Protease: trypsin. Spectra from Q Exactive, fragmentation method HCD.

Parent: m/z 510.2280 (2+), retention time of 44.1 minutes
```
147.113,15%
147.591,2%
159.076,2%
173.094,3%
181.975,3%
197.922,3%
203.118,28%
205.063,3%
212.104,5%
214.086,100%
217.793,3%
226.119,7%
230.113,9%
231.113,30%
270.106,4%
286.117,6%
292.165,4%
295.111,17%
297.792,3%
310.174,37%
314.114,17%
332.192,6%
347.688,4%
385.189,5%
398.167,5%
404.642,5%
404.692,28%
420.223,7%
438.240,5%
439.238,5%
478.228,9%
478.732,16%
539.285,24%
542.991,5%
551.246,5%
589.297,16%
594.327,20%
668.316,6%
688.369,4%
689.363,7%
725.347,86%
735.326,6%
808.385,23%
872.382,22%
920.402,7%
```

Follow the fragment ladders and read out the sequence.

At charge 2+, a precursor m/z of 510.2280 gives a neutral mass of 1018.441 Da.

From a start of water plus a proton (19.018), the y ions read from the C-terminal end:
y1 147.113: +128.095 = K
y2 310.174: +163.061 = Y
y3 438.240: +128.066 = Q
y4 539.285: +101.045 = T
y5 668.316: +129.031 = E
y6 725.347: +57.031 = G
y7 872.382: +147.035 = M(+15.99)
The last y ion falls 147.07 short of MH+, which corresponds to F

The assignment is FM[Oxidation]GETQYK, and calculation gives its mass as 1018.443 Da.

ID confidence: 99%
Fragment assignments:
ion	m/z
y1	147.113
y2	310.174
y3	438.240
y4	539.285
y5	668.316
y6	725.347
y7	872.382
b2	295.111
y2-H2O	292.165
y3-H2O	420.223
y7-CH4SO	808.385
b2-CH4SO	231.113
precursor-CH4SO^2	478.228